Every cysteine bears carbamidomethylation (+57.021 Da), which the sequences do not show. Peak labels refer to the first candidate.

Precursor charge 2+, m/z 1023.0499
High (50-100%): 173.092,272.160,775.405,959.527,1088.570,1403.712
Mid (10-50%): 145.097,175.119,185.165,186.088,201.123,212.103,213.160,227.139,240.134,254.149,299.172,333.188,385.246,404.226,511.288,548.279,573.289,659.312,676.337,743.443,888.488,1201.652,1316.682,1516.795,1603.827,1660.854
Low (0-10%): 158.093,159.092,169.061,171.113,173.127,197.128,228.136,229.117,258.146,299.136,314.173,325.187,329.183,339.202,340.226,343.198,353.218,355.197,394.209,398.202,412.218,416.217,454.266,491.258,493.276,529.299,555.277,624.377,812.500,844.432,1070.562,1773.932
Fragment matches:
- 175.12: y1 +R
- 333.19: y3 +GT
- 404.23: y4 +A
- 491.26: y5 +S
- 548.28: y6 +G
- 676.34: y7 +Q
- 775.41: y8 +V
- 888.49: y9 +I
- 959.53: y10 +A
- 1088.57: y11 +E
- 1201.65: y12 +I
- 1316.68: y13 +D
- 1403.71: y14 +S
- 1516.80: y15 +L
- 1603.83: y16 +S
- 1660.85: y17 +G
- 1773.93: y18 +I
- 173.09: b2 +TA
- 272.16: b3 +V
- 385.25: b4 +I
- 529.30: b6 +GS
- 158.09: y1-NH3
- 659.31: y7-NH3
- 1070.56: y11-H2O
- 254.15: b3-H2O
- 511.29: b6-H2O
- 624.38: b7-H2O
- 145.10: a2
- 171.11: int AV
- 173.13: int SL-CO
- 185.17: int VI-CO
- 186.09: int QG
- 201.12: int SL
- 213.16: int VI
- 228.14: int VQ
- 229.12: int DI
- 240.13: int IGS-H2O
- 258.15: int IGS
- 314.17: int IEA
Proposed peptide: TAVIGSLSDIEAIVQGSAGTR, high, 99%
Mods: none | Molecular formula: C86H149N25O32 | Calculated mass: 2044.0800 Da | Error: +2.5 ppm | Matched intensity: 82% | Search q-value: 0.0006 | Precursor neutral mass: 2044.085 Da | Residues whose order the peaks leave open: T1-A2, G19-T20

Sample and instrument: Protein digestion was performed with trypsin. Data were collected with HCD fragmentation on Q Exactive.